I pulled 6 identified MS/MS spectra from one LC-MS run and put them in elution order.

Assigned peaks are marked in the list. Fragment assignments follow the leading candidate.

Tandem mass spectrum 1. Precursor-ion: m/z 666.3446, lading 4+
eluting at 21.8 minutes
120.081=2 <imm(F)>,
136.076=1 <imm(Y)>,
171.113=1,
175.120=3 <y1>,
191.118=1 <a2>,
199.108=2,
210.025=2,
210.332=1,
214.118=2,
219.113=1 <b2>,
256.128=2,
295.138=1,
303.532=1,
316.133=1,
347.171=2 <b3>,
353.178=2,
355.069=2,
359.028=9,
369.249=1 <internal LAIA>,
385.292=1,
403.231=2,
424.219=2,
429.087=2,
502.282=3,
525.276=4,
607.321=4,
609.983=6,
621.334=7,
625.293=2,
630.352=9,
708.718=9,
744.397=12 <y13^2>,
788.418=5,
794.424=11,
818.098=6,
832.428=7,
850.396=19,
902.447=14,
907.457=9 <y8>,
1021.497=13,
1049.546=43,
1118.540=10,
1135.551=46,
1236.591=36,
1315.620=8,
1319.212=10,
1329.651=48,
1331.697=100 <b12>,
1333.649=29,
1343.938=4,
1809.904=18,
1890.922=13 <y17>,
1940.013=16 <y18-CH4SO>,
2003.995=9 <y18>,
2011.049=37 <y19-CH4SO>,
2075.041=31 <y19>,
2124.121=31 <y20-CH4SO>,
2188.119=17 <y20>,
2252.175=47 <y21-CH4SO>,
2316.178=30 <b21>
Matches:
- FAQQLAIAM[Oxidation]ANRPPTERPYGSTAR, 90%
Calculated monoisotopic mass: 2661.3446 Da | Organism: Chlamydomonas reinhardtii

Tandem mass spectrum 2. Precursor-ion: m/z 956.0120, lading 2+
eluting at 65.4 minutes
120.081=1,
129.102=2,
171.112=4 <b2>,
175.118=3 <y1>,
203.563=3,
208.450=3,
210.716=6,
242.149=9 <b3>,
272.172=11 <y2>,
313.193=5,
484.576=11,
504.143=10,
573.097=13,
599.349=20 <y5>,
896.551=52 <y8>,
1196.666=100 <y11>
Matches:
- GLAASSDIANDALIVEVPR, 90%
Calculated monoisotopic mass: 1910.0109 Da | Organism: Chlamydomonas reinhardtii

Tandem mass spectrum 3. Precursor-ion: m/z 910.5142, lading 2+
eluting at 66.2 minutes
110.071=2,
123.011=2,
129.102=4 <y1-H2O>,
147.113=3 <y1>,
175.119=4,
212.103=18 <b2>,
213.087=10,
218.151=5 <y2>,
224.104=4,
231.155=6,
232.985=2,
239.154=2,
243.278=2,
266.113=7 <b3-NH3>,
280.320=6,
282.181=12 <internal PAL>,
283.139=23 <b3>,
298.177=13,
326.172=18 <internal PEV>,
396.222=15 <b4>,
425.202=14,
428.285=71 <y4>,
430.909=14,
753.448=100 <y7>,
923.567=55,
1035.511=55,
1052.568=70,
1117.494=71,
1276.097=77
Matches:
- NPALSTALEVAPEVPLAK, 90%
Calculated monoisotopic mass: 1819.0091 Da | Organism: Chlamydomonas reinhardtii

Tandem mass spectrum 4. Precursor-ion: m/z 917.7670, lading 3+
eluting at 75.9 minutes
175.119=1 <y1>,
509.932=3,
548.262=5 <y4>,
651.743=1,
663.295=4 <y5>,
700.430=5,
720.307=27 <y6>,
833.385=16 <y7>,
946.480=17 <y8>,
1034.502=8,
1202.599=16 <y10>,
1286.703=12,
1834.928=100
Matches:
- AKNSAGTEMAVTC[Carbamidomethyl]EVQQLLGDNC[Carbamidomethyl]VR, 90%
Calculated monoisotopic mass: 2750.2786 Da | Organism: Chlamydomonas reinhardtii

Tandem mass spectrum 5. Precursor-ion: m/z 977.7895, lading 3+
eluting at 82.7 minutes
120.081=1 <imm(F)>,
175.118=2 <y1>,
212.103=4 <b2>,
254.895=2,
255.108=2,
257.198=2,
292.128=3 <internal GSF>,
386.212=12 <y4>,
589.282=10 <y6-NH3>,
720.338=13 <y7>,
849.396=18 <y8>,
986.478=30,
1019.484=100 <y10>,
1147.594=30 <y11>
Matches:
- NPGSQADGSFLGFTEEFKGLENGYPGGR, 90%
Calculated monoisotopic mass: 2930.3471 Da

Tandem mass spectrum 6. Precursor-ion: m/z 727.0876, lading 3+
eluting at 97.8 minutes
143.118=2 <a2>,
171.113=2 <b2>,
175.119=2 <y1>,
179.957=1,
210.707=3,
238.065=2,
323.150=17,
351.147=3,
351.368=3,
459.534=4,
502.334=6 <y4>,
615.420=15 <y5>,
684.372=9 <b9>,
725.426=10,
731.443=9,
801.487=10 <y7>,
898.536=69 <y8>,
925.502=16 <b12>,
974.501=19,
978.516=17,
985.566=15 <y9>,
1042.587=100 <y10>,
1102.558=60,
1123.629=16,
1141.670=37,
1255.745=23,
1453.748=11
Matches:
- AVAGLSAGGIGALVGSPADLTLIR, 90%
Calculated monoisotopic mass: 2178.2372 Da | Organism: Chlamydomonas reinhardtii

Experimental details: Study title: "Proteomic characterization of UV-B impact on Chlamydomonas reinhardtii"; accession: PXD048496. In terms of species, the sample is from Chlamydomonas reinhardtii. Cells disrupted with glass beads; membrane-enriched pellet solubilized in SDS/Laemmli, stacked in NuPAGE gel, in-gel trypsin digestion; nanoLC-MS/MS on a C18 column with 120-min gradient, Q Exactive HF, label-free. Recorded for this sample: material: cells, membrane-enriched pellet; treatment: UV-B; time: 16 h; medium: High Salt Medium. Digestion: trypsin. Instrument | Q Exactive HF.